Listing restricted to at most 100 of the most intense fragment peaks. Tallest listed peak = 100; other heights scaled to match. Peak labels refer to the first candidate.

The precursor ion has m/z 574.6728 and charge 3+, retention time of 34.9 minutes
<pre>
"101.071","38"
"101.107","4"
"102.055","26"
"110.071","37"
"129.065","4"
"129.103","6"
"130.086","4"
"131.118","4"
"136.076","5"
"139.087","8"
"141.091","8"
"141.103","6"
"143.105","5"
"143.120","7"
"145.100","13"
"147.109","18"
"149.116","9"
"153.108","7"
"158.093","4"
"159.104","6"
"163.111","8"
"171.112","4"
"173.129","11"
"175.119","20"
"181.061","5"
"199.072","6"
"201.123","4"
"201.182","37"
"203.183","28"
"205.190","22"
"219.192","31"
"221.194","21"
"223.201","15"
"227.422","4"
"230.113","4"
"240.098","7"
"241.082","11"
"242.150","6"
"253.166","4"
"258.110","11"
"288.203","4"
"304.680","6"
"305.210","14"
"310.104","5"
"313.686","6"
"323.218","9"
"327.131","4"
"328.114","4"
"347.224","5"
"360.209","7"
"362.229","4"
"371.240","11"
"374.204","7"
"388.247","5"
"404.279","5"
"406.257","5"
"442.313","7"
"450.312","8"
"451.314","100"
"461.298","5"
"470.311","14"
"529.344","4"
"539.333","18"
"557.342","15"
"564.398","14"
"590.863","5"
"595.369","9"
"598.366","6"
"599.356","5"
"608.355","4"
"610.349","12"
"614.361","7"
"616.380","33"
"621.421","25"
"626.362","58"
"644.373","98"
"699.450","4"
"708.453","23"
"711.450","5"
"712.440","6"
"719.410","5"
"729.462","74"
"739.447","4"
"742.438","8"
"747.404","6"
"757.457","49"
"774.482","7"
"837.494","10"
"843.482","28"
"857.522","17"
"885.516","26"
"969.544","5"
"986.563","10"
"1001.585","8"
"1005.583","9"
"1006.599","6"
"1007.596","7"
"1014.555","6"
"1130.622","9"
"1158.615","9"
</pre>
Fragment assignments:
y1 +K[iTRAQ8plex]	451.314
y2 +L	564.398
y3 +G	621.421
y4 +S	708.453
y5 +E	837.494
b3 +RLT	371.240
b4 +V	470.311
b5 +S	557.342
b6 +S	644.373
b7 +L	757.457
b8 +Q	885.516
b9 +E	1014.555
b11 +SG	1158.615
b2-17	253.166
b5-18	539.333
b6-18	626.362
b6-18(2+)	313.686
b7-18	739.447
a4	442.313
a5	529.344
a6	616.380
a7	729.462
a8	857.522
a9	986.563
a11	1130.622
Imm-Q	101.071
Imm-E	102.055
cleaved tag	305.210
Possible peptides:
1. RLTVSSLQESGLK[iTRAQ8plex] (very high)
Calculated monoisotopic mass: 1720.9990 Da
Precursor error: -1.4 ppm
Bonds covered: 10 of 12
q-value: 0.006
Organism: Capra hircus

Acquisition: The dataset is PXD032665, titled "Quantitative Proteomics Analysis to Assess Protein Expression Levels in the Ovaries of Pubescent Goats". The specimen is from Capra hircus. The sample: strain: Anhui white goat; material: ovary; itraq mix: prepubertal and pubertal ovaries. Peptides were produced with trypsin as the protease. Source instrument: Q Exactive HF.